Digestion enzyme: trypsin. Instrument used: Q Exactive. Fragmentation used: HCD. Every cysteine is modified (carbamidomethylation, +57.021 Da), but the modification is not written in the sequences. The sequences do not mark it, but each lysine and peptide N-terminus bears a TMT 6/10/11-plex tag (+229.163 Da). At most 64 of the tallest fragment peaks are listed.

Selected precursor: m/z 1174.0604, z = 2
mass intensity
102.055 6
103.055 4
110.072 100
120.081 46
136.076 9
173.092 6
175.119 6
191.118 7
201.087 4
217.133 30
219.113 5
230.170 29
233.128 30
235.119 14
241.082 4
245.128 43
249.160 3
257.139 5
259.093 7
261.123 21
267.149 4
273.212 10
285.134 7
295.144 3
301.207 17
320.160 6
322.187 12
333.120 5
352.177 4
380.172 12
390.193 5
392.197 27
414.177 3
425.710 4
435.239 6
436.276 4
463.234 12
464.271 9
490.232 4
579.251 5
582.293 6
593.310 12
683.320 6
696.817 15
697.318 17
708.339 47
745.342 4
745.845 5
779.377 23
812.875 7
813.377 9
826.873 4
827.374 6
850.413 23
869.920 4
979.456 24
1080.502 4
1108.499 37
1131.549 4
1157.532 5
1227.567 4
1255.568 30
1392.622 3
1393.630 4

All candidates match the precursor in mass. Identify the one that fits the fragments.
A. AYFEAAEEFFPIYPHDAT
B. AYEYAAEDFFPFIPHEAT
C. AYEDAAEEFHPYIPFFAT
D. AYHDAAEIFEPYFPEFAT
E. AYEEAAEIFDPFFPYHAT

C, AYEDAAEEFHPYIPFFAT.

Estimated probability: 99%
Labelled peaks: 102.055 [y1-H2O]; 110.072 [Imm-H]; 120.081 [Imm-F]; 136.076 [Imm-Y]; 173.092 [y2-H2O]; 191.118 [int(FA-CO)]; 201.087 [int(AE)]; 217.133 [int(PF-CO)]; 219.113 [int(FA)]; 230.170 [whole tag]; 233.128 [int(PY-CO)]; 235.119 [int(HP)]; 241.082 [int(EE-H2O)]; 245.128 [int(PF)]; 257.139 [int(FH-CO)]; 259.093 [int(EE)]; 261.123 [int(PY)]; 267.149 [int(FF-CO)]; 273.212 [a1]; 285.134 [int(FH)]; 295.144 [int(FF)]; 301.207 [b1]; 320.160 [y3-H2O]; 392.197 [int(PFF)]; 414.177 [int(EFH)]; 436.276 [a2]; 463.234 [int(PFFA)]; 464.271 [b2]; 582.293 [y5]; 593.310 [b3]; 696.817 [b10++]; 697.318 [b10++ isotope]; 708.339 [b4]; 745.342 [b11++]; 745.845 [b11++ isotope]; 779.377 [b5]; 826.873 [b12++]; 827.374 [b12++ isotope]; 850.413 [b6]; 979.456 [b7]; 1080.502 [a8]; 1108.499 [b8]; 1227.567 [a9]; 1255.568 [b9]; 1392.622 [b10]; 1393.630 [b10 isotope]